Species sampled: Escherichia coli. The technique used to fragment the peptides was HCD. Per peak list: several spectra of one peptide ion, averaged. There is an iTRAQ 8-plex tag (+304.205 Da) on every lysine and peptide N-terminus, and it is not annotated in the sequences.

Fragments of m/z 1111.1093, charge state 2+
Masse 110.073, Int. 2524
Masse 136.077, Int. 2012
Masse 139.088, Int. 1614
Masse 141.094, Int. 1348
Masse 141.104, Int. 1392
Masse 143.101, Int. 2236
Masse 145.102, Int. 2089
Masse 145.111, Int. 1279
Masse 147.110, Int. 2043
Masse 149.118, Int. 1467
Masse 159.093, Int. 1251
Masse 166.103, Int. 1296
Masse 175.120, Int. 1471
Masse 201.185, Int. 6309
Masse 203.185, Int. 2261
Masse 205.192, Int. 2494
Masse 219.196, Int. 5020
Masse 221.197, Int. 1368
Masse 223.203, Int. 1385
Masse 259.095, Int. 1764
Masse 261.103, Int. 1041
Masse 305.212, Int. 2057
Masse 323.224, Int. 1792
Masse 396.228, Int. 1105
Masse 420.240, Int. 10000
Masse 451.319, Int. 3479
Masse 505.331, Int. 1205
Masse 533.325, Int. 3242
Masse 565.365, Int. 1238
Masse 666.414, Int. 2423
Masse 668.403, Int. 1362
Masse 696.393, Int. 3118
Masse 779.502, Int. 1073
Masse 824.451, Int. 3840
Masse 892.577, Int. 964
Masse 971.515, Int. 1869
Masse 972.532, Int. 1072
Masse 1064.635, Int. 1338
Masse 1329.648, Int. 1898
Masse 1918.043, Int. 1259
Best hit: DLYQFWGDIITNK (99%)
Modified residues: only the fixed ones | Chemical formula: C90[13C]14H157N23[15N]2O28 | Backbone bonds with an ion: 11 of 12 | Protein match: DNA-binding and peroxide stress resistance protein YaaA (yaaA, P0A8I3) | Order not shown by the fragments: G7-D8
Matched peaks: 451.32 = y(1) +K, 565.37 = y(2) +N, 666.41 = y(3) +T, 779.50 = y(4) +I, 892.58 = y(5) +I, 1064.64 = y(7) +GD, 420.24 = b(1) +D, 533.33 = b(2) +L, 696.39 = b(3) +Y, 824.45 = b(4) +Q, 971.52 = b(5) +F, 1329.65 = b(8) +WGD, 505.33 = a(2), 668.40 = a(3), 136.08 = immonium Y, 159.09 = immonium W, 305.21 = intact tag, 972.53 = b(5) iso1